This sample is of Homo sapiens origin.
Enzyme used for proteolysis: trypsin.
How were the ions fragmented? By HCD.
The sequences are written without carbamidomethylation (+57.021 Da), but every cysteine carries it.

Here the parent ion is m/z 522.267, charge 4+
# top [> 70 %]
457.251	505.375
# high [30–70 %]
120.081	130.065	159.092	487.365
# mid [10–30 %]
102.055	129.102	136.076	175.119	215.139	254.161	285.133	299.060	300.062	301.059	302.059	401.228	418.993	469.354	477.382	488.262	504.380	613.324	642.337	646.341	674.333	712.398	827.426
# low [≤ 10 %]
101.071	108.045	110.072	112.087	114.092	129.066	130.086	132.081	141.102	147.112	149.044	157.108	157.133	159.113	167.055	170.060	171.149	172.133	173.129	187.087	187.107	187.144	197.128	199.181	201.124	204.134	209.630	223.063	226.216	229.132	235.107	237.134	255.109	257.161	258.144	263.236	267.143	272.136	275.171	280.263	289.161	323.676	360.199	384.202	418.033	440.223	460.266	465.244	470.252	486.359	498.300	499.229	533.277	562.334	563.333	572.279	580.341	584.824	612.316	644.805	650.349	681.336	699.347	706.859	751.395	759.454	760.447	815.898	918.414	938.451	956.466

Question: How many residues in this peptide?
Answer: It has 17 residues.

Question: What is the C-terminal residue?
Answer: R = arginine.

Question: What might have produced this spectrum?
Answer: {"RPFSWEDVDRLLDPANR": "99%"}

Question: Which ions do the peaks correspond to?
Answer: imm(E) = 102.06; imm(R-NH3) = 112.09; imm(F) = 120.08; y1-H2O = 157.11; imm(W) = 159.09; y1 = 175.12; y4++ = 229.13; b2-NH3 = 237.13; b2 = 254.16; y2-NH3 = 272.14; y2 = 289.16; y3 = 360.20; b3-NH3 = 384.20; b3 = 401.23; y4-NH3 = 440.22; y4 = 457.25; a4 = 460.27; b4-H2O = 470.25; b4 = 488.26; internal DRLL = 498.30; y5 = 572.28; y10++ = 584.82; y11++ = 642.34; b10++ = 644.81; a5 = 646.34; b5 = 674.33; y12++ = 706.86; b7 = 918.41; b16++ = 956.47